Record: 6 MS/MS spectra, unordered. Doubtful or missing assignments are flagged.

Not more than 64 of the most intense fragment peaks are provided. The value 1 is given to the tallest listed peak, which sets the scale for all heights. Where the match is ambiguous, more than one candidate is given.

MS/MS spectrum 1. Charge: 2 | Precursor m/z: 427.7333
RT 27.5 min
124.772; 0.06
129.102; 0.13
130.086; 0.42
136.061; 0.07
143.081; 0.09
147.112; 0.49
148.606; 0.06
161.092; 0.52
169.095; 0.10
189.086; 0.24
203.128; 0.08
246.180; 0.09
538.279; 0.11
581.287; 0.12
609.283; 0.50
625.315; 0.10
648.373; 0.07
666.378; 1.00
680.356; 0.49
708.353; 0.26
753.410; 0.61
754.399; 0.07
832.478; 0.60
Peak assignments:
m/z 147.11: y_1
m/z 246.18: y_2
m/z 666.38: y_6
m/z 189.09: b_2
m/z 609.28: b_6
m/z 708.35: b_7
m/z 129.10: y_1-18
m/z 130.09: y_1-17
m/z 648.37: y_6-18
m/z 161.09: a_2
m/z 581.29: a_6
m/z 680.36: a_7
Top candidate: STLYGSVK (confidence 0.25); other (confidence 0.75)
Precursor neutral mass: 853.452 Da

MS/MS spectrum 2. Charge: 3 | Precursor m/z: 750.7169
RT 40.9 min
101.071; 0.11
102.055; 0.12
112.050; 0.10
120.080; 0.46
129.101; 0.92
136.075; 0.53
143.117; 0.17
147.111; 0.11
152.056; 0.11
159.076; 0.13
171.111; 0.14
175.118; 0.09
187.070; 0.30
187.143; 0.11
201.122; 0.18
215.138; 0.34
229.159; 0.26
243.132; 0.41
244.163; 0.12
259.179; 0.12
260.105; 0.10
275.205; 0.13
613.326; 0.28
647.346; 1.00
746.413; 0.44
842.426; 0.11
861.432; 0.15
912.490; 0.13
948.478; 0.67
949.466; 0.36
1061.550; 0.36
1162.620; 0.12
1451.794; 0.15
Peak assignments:
m/z 175.12: y_1
m/z 647.35: y_5
m/z 746.41: y_6
m/z 861.43: y_7
m/z 948.48: y_8
m/z 1061.55: y_9
m/z 1162.62: y_10
m/z 171.11: b_2
m/z 143.12: a_2
m/z 187.14: internal TI-28
m/z 201.12: internal IS
m/z 215.14: internal TI
m/z 102.06: E immonium
m/z 120.08: F immonium
Top candidate: AVENFNISNVTISDVPEFVR (confidence 0.90)
Matched intensity: 49%; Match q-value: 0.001; Protein's organism: Vibrio cholerae; Precursor neutral mass: 2249.129 Da

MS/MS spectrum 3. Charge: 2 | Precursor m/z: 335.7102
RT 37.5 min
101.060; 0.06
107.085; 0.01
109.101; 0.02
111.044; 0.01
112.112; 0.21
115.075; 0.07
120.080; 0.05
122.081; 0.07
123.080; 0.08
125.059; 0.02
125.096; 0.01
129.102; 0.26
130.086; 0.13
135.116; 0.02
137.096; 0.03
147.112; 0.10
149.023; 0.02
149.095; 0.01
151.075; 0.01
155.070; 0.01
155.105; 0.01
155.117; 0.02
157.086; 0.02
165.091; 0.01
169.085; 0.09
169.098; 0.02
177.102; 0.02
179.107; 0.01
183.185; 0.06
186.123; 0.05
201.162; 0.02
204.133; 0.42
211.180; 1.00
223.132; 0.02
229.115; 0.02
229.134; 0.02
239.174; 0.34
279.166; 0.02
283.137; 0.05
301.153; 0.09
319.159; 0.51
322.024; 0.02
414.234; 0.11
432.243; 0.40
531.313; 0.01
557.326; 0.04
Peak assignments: none made
Top candidate: not identified
Precursor neutral mass: 669.406 Da

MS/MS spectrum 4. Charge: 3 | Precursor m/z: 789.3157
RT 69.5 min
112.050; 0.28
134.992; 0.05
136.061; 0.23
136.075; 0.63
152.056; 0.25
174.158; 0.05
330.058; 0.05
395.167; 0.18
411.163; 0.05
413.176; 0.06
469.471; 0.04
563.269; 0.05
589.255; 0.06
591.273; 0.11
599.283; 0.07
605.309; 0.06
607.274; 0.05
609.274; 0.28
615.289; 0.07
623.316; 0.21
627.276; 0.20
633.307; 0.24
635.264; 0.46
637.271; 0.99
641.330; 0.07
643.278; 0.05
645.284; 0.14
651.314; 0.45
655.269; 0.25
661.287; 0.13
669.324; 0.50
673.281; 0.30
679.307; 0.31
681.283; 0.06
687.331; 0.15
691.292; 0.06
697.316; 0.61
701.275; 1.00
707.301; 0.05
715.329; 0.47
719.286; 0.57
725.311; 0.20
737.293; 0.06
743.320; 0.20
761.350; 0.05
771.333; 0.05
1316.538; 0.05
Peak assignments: none made
Top candidate: no reliable match
Precursor neutral mass: 2364.925 Da

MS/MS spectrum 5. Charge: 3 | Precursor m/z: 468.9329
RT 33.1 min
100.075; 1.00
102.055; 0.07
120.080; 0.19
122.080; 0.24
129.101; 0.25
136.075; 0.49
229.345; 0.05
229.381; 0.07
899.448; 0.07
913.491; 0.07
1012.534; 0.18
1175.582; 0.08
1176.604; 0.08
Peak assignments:
m/z 129.10: y_1-18
m/z 102.06: E immonium
m/z 136.08: Y immonium
Top candidate: VVEYQSVRLSPK (confidence 0.50); other (confidence 0.50)
Precursor neutral mass: 1403.777 Da

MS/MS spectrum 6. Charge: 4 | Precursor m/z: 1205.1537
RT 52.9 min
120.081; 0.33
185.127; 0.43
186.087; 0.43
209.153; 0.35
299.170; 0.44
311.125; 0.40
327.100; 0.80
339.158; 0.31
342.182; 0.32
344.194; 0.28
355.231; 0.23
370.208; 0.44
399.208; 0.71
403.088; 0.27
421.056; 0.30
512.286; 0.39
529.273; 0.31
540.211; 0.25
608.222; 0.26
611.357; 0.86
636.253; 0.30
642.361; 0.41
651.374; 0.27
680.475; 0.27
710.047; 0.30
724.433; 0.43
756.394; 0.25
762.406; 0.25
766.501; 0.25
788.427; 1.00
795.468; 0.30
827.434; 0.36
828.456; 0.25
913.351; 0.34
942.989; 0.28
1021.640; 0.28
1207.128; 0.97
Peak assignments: none made
Top candidate: none found
Precursor neutral mass: 4816.586 Da

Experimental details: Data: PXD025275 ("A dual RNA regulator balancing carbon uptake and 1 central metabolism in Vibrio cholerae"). Source species: Vibrio cholerae O1 biovar El Tor str. N16961. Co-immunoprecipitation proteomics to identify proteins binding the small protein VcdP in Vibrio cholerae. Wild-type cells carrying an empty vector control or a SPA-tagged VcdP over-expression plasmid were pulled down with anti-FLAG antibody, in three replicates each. The sample: material: cell lysate immunoprecipitate; genotype: wild type with empty vector control; treatment: anti-FLAG pull-down; medium: LB; time: mid-log phase. Digestion of the proteins employed trypsin. MS instrument: Q Exactive Plus | fragmentation: HCD.